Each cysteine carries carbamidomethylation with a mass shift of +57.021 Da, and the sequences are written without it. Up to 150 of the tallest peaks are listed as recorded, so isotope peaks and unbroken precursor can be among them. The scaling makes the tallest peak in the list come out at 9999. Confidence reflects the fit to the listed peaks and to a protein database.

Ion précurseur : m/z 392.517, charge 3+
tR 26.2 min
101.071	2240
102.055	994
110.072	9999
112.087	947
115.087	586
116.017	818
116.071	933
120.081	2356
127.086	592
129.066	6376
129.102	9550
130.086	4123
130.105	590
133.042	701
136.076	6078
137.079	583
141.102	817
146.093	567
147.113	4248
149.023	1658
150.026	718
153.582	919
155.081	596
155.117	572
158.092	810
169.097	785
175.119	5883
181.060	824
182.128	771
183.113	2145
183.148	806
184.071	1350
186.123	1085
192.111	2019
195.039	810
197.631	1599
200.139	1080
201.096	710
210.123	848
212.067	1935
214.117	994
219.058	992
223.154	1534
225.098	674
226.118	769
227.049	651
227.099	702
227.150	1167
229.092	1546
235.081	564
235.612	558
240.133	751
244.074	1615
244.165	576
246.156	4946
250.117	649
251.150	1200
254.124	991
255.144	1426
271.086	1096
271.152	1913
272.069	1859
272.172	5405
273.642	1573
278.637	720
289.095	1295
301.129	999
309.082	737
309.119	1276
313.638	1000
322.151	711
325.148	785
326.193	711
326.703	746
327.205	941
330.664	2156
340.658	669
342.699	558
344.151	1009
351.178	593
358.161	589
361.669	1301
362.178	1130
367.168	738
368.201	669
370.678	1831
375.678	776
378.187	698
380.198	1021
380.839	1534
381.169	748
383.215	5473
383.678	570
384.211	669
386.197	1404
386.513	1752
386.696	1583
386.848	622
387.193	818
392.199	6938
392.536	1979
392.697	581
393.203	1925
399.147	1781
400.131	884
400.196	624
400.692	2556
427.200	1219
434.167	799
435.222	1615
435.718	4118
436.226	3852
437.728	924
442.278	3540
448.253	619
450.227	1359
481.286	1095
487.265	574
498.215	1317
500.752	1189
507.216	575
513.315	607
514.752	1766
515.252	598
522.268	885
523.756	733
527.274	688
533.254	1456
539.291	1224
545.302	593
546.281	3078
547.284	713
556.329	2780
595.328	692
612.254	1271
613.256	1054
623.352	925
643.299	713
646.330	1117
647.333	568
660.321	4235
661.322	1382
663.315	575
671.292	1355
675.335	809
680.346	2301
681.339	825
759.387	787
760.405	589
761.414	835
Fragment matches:
* 110.07 = Imm-H
* 136.08 = Imm-Y
* 175.12 = y1
* 383.22 = y3
* 246.16 = y2
* 660.32 = y5
* 435.72 = y7-NH3(2+)
* 546.28 = y4
* 101.07 = a1
* 330.66 = y5(2+)
* 192.11 = y3(2+)
* 272.07 = b2-NH3
* 399.15 = b3-H2O
* 386.51 = precursor-H2O(3+)
* 273.64 = y4(2+)
* 661.32 = y5 M+1
* 498.22 = b4-H2O
* 289.10 = b2
* 612.25 = b5-H2O
* 271.09 = b2-H2O
* 613.26 = b5-H2O M+1
* 380.20 = y6(2+)
* 112.09 = Imm-R-NH3
* 400.13 = b3-NH3
* 158.09 = y1-NH3
* 759.39 = y6
* 547.28 = y4 M+1
* 643.30 = y5-NH3
* 322.15 = y5-NH3(2+)
* 133.04 = Imm-C(cam)
* 386.85 = precursor-H2O(3+) M+1
* 137.08 = Imm-Y M+1
Leading candidate: QCQVNYHAR, 99%
Formula: C48H74N18O15S
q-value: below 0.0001
Species: Mus musculus

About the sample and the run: Biological source: Mus musculus. Sample conditions: genotype: wild type; material: kidney; extract: integral membrane fraction (carbonate-extracted); time: adult. Enzyme used for proteolysis: trypsin.